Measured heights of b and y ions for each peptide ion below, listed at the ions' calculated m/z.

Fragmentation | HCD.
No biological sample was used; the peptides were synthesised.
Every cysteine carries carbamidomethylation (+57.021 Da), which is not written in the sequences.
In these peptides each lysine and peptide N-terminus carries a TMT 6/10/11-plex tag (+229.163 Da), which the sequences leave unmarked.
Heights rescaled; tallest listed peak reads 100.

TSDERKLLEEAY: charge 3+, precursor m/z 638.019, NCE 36
(182.081,16) <y1>
(253.118,7) <y2>
(331.218,5) <b1>
(418.250,4) <b2>
(533.277,100) <b3>
(588.343,3) <b6^2>
(625.869,5) <y8^2>
(662.319,6) <b4>
(690.390,51) <y9^2>
(765.948,2) <b9^2>
(791.420,1) <y11^2>
(818.421,2) <b5>
(830.470,3) <b10^2>
(1094.630,2) <y7>

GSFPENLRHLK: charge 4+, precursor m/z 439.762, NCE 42
(287.192,25) <b1>
(313.713,7) <y3^2>
(374.224,100) <b2>
(376.276,54) <y1>
(391.764,3) <y4^2>
(412.586,1) <y8^3>
(448.306,8) <y5^2>
(489.360,21) <y2>
(505.327,23) <y6^2>
(521.292,52) <b3>
(569.848,29) <y7^2>
(618.375,17) <y8^2>
(626.419,15) <y3>
(747.387,3) <b5>
(861.430,1) <b6>
(974.514,1) <b7>

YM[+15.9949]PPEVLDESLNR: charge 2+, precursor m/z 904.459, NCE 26
(175.119,25) <y1>
(393.234,50) <b1>
(489.278,38) <y4>
(540.269,75) <b2>
(618.321,100) <y5>
(634.828,25) <y11^2>
(945.500,12) <y8>
(1171.595,12) <y10>
(1190.596,38) <b8>
(1268.648,88) <y11>
(1319.639,12) <b9>
(1415.683,12) <y12>

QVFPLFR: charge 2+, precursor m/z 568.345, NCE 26
(175.119,100) <y1>
(322.187,5) <y2>
(358.229,58) <b1>
(457.297,40) <b2>
(532.324,28) <y4>
(604.366,88) <b3>
(679.393,33) <y5>
(701.418,4) <b4>
(778.461,55) <y6>
(814.502,82) <b5>
(961.571,63) <b6>

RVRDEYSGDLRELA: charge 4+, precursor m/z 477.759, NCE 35
(193.639,4) <b1^2>
(203.139,4) <y2>
(252.827,100) <b4^3>
(295.842,58) <b5^3>
(321.224,7) <b3^2>
(350.196,13) <b6^3>
(378.738,32) <b4^2>
(379.207,22) <b7^3>
(398.214,15) <b8^3>
(436.556,83) <b9^3>
(443.259,15) <b5^2>
(488.283,23) <y4>
(524.790,12) <b6^2>
(526.285,47) <b11^3>
(568.307,6) <b7^2>
(569.299,51) <b12^3>
(596.817,10) <b8^2>
(601.367,53) <y5>
(606.994,17) <b13^3>
(654.331,68) <b9^2>
(710.873,7) <b10^2>
(716.394,14) <y6>
(773.415,19) <y7>
(860.447,10) <y8>
(1023.511,4) <y9>
(1152.553,4) <y10>

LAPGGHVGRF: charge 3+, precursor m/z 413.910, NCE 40
(166.086,4) <y1>
(308.172,10) <y5^2>
(322.187,2) <y2>
(336.682,2) <y6^2>
(343.254,72) <b1>
(379.209,28) <y3>
(381.727,2) <b6^2>
(413.720,5) <y8^2>
(414.291,100) <b2>
(478.277,48) <y4>
(511.344,2) <b3>
(568.366,18) <b4>
(615.336,4) <y5>
(625.387,30) <b5>
(672.358,4) <y6>
(729.379,10) <y7>
(826.432,4) <y8>

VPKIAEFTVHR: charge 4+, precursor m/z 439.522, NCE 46
(156.593,5) <y2^2>
(175.119,49) <y1>
(206.127,1) <y3^2>
(312.178,25) <y2>
(329.239,53) <b1>
(392.278,100) <b3^2>
(411.246,20) <y3>
(426.291,2) <b2>
(448.820,29) <b4^2>
(484.339,18) <b5^2>
(512.294,21) <y4>
(548.860,11) <b6^2>
(659.362,8) <y5>
(783.549,1) <b3>
(788.405,2) <y6>
(859.442,2) <y7>